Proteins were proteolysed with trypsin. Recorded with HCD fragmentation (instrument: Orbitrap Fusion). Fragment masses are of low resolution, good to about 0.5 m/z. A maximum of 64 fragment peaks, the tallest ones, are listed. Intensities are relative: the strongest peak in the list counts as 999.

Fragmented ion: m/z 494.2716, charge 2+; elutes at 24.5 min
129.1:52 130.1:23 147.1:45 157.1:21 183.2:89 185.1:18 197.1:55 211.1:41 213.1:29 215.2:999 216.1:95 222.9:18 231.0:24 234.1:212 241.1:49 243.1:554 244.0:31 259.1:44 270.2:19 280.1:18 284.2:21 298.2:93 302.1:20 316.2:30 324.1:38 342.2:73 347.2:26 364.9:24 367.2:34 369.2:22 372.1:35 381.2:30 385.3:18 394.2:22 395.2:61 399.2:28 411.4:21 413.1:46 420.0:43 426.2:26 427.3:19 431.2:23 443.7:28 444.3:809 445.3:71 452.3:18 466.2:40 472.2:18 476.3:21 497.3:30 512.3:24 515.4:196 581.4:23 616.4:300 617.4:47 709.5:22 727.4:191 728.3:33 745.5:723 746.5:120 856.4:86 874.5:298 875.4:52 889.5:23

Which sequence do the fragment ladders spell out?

Charge 2+ and m/z 494.2716 put the neutral mass of the precursor at 986.529 Da.

Start at 19.018 (water plus a proton) and follow the y series from the C-terminus:
y1 147.1: +128.1 = K/Q
y2 234.1: +87.0 = S
y3 347.2: +113.1 = L/I
y4 444.3: +97.1 = P
y5 515.4: +71.1 = A
y6 616.4: +101.0 = T
y7 745.5: +129.1 = E
y8 874.5: +129.0 = E
Step from the last y ion to MH+: 113.0 = L/I

b ladder as read from the N-terminus, with a proton (1.007) as the base:
b2 243.1: +242.1 = a mass that would fit E + L/I, or K/Q + N
b3 372.1: +129.0 = E

The match is IEETAPISK (calculated mass 986.528 Da). Note that the steps do not separate L from I or K from Q.

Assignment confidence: almost certain
Peak assignments:
* 129.1 = y1-H2O
* 147.1 = y1
* 215.2 = a2
* 234.1 = y2
* 243.1 = b2
* 347.2 = y3
* 372.1 = b3
* 426.2 = y4-H2O
* 444.3 = y4
* 497.3 = y5-H2O
* 515.4 = y5
* 616.4 = y6
* 617.4 = y6+i
* 727.4 = y7-H2O
* 745.5 = y7
* 746.5 = y7+i
* 856.4 = y8-H2O
* 874.5 = y8
* 875.4 = y8+i